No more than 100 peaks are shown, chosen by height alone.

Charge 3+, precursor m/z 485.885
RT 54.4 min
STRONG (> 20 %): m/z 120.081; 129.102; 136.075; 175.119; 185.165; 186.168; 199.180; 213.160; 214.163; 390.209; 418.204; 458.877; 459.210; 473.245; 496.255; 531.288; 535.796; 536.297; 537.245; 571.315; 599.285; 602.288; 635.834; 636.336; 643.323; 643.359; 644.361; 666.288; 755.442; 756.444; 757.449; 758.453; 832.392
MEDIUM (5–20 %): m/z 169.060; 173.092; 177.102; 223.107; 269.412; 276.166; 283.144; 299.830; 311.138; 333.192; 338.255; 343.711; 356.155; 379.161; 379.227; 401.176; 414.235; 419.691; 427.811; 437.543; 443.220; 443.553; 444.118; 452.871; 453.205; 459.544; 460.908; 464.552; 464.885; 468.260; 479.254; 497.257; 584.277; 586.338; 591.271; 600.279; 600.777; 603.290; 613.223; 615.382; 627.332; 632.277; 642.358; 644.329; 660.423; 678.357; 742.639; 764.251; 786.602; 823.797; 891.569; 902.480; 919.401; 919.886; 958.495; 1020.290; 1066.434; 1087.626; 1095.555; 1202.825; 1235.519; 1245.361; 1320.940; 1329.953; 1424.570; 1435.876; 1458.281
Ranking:
1. KGFYFM[Oxidation]EM[Oxidation]NTR (firm, 99%)
Modifications: oxidation on M6 and oxidation on M8 | Molecular formula: C64H94N16O19S2 | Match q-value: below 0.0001 | Protein match: Biotin carboxylase (CHLRE_08g359350v5, A0A2K3DGE7) | Protein positions: 323-333 | Species: Chlamydomonas reinhardtii | Measured neutral mass: 1454.633 Da | Order taken from the database: K1-F3
Ion assignments:
  120.08 Imm-F
  136.08 Imm-Y
  175.12 y1
  276.17 y2
  333.19 b3
  390.21 y3
  464.55 parent-CH4SO+++
  464.89 parent-CH4SO+++ 13C
  468.26 a4
  473.25 y4-CH4SO
  496.26 b4
  497.26 b4 13C
  537.25 y4
  602.29 y5-CH4SO
  603.29 y5-CH4SO 13C
  643.32 b5
  644.33 b5 13C
  666.29 y5
  919.40 b7
  1066.43 b8

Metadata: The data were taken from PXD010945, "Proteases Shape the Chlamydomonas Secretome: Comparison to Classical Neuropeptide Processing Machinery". In terms of species, the sample is from Chlamydomonas reinhardtii. Recorded for this sample: material: soluble secretome of mating gametes; extract: SDS-PAGE gel slice, tryptic digest. Enzyme used for proteolysis: trypsin. For these measurements the instrument was Orbitrap Fusion.